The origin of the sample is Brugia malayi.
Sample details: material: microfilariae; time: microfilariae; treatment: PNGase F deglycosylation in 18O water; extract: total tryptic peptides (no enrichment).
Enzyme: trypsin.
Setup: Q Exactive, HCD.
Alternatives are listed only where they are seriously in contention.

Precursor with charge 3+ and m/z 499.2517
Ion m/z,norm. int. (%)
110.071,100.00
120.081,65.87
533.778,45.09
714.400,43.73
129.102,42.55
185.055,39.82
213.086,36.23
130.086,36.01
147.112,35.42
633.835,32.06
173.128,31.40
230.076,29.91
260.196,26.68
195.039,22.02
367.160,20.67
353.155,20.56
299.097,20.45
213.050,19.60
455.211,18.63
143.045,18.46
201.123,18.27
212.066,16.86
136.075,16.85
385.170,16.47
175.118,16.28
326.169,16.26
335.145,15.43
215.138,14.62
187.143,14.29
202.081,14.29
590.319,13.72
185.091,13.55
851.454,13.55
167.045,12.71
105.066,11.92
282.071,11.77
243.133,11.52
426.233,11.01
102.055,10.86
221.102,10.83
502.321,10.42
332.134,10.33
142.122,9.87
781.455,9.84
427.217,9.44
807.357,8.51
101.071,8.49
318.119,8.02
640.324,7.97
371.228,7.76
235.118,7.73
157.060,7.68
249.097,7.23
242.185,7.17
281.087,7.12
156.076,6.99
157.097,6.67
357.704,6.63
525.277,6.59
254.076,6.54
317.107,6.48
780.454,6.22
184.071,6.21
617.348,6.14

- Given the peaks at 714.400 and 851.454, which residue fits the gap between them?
  The interval measures 137.054 and matches histidine (H), residue mass 137.059.

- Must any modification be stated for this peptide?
  No, none.

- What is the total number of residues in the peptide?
  Residue count: 13.

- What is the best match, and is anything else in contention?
  DNSISQHPDIELK, probability 99%

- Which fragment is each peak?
  147.112 -> y1, 260.196 -> y2, 502.321 -> y4, 617.348 -> y5, 714.400 -> y6, 357.704 -> y6 2+, 851.454 -> y7, 426.233 -> y7 2+, 533.778 -> y9 2+, 590.319 -> y10 2+, 633.835 -> y11 2+, 230.076 -> b2, 317.107 -> b3, 129.102 -> y1-H2O, 130.086 -> y1-NH3, 242.185 -> y2-H2O, 371.228 -> y3-H2O, 212.066 -> b2-H2O, 213.050 -> b2-NH3, 299.097 -> b3-H2O, 202.081 -> a2, 173.128 -> int SI-CO, 185.091 -> int PD-CO, 201.123 -> int SI, 213.086 -> int PD, 215.138 -> int IE-CO, 235.118 -> int HP, 243.133 -> int IE, 326.169 -> int PDI, 335.145 -> int SQH-H2O, 353.155 -> int SQH, 455.211 -> int PDIE, 101.071 -> Q immonium, 102.055 -> E immonium, 110.071 -> H immonium

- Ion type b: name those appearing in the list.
  b2 and b3.